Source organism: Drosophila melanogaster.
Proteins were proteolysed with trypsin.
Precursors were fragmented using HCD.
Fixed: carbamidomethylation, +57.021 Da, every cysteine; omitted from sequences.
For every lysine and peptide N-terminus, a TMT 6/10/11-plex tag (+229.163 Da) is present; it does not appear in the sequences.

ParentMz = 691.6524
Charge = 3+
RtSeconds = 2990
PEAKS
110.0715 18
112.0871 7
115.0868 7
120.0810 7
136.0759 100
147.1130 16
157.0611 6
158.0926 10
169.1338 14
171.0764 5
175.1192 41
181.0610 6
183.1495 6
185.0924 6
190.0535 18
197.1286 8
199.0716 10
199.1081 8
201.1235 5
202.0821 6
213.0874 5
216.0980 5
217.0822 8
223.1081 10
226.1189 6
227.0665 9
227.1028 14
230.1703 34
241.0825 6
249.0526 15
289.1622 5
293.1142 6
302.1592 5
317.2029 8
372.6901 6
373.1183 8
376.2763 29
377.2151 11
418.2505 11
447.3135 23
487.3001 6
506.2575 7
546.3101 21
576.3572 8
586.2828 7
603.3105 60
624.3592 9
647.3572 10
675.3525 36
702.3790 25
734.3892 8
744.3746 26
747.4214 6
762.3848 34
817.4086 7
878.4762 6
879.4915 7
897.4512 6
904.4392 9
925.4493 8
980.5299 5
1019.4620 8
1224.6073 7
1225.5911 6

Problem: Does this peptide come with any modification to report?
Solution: Modifications to report: none.

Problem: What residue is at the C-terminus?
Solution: Arginine, written R.

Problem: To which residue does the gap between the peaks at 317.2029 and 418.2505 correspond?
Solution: The match is threonine (T): gap 101.0476, residue mass 101.0477.

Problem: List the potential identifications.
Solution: STQESYEDSDVPETTR (99%)

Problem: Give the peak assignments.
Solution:
* 112.0871 = imm. R-NH3
* 136.0759 = imm. Y
* 158.0926 = y_1-NH3
* 169.1338 = int(VP-CO)
* 175.1192 = y_1
* 197.1286 = int(VP)
* 199.0716 = int(ES-H2O)
* 199.1081 = int(PE-CO)
* 217.0822 = int(ES)
* 227.1028 = int(PE)
* 230.1703 = whole tag
* 293.1142 = int(YE)
* 302.1592 = y_5(2+)
* 317.2029 = b_1
* 377.2151 = y_3
* 418.2505 = b_2
* 506.2575 = y_4
* 546.3101 = b_3
* 586.2828 = y_5-NH3
* 603.3105 = y_5
* 647.3572 = a_4
* 675.3525 = b_4
* 702.3790 = y_6
* 734.3892 = a_5
* 744.3746 = b_5-H2O
* 762.3848 = b_5
* 817.4086 = y_7
* 897.4512 = a_6
* 904.4392 = y_8
* 925.4493 = b_6
* 1019.4620 = y_9

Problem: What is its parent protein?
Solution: Guanine nucleotide-binding protein-like 1 (Ns4, Q9VIJ9), residues 34 to 49.

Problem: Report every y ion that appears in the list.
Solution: y1, y3, y4, y5, y6, y7, y8 and y9.

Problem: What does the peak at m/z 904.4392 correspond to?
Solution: It is y_8 at m/z 904.4392: the last 8 residues (SDVPETTR), charge 1+.